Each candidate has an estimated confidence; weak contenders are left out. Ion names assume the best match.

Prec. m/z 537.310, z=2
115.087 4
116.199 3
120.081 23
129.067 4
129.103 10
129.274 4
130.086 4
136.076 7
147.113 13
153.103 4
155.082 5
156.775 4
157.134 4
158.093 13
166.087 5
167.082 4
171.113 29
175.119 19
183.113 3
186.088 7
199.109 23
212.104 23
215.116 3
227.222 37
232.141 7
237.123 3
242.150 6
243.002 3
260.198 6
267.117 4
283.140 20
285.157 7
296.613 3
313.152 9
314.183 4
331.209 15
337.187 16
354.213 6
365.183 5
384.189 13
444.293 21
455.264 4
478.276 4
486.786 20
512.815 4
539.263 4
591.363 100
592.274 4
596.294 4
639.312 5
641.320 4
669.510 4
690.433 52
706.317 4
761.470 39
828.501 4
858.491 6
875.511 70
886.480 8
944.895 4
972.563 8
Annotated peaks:
175.119	y1 +R
232.141	y2 +G
331.209	y3 +V
444.293	y4 +I
591.363	y5 +F
690.433	y6 +V
761.470	y7 +A
875.511	y8 +N
972.563	y9 +P
486.786	y9++
199.109	b2 +TP
313.152	b3 +N
384.189	b4 +A
158.093	y1-NH3
215.116	y2-NH3
314.183	y3-NH3
858.491	y8-NH3
478.276	y9-NH3++
171.113	a2
285.157	a3
186.088	internal NA
212.104	internal PN
283.140	internal PNA
120.081	imm(F)
First choice: TPNAVFIVGR
Match confidence: 0.99
Modified residues: none | Calculated monoisotopic mass: 1072.6029 Da | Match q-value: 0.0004 | Measured neutral mass: 1072.605 Da | Cleavage: one end was not made by the enzyme

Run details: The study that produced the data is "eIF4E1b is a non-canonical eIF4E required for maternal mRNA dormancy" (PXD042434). Organism(s): Danio rerio. Proteolytic enzyme: trypsin. The spectra were recorded with HCD fragmentation.